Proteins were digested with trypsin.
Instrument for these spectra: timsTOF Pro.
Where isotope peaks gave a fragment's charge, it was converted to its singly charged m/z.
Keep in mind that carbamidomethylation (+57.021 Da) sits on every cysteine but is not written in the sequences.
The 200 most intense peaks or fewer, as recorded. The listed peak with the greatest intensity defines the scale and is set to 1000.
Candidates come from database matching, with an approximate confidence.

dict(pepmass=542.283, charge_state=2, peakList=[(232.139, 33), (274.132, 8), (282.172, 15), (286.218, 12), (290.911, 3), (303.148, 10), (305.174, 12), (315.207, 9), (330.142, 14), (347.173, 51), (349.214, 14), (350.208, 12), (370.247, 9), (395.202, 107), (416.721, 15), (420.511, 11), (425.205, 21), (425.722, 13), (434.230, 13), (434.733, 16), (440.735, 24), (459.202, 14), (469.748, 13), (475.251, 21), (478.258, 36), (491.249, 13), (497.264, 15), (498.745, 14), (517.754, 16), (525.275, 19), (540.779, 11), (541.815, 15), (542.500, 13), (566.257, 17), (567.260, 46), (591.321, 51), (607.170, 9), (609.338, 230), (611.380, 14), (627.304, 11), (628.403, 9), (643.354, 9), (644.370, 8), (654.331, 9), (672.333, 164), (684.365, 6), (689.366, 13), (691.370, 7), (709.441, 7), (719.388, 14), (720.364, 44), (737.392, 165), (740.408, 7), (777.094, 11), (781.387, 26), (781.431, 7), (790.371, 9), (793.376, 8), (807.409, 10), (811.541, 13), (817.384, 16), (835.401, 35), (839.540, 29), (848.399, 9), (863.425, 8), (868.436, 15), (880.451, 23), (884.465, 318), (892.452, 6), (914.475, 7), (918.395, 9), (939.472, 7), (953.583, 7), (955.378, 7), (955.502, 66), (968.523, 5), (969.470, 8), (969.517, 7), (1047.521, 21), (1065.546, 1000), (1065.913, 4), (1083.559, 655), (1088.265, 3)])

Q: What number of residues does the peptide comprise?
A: Number of residues: 8.

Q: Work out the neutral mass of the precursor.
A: 1082.551 Da. Working: subtract the proton mass 1.00728 from the m/z, then multiply by 2.

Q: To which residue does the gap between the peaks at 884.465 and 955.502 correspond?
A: Gap 71.037: alanine (A), residue mass 71.037.

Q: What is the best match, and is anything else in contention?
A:
#1 QAFQK(+86.04)YGR: 0.90

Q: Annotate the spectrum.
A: 232.139 = y(2); 305.174 = y(4)^2; 330.142 = b(3)-NH3; 347.173 = b(3); 395.202 = y(3); 434.230 = y(6)-NH3^2; 469.748 = y(7)-NH3^2; 478.258 = y(7)^2; 609.338 = y(4); 672.333 = b(5)-NH3; 689.366 = b(5); 720.364 = y(5)-NH3; 737.392 = y(5); 835.401 = b(6)-NH3; 884.465 = y(6); 955.502 = y(7); 1083.559 = precursor

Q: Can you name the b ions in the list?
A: b3 and b5.

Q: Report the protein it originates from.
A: ATP-dependent (S)-NAD(P)H-hydrate dehydratase (Naxd, Q9CZ42), residues 315 to 322.

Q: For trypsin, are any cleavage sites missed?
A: None were missed.

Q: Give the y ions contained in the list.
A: y2, y3, y4, y5, y6 and y7.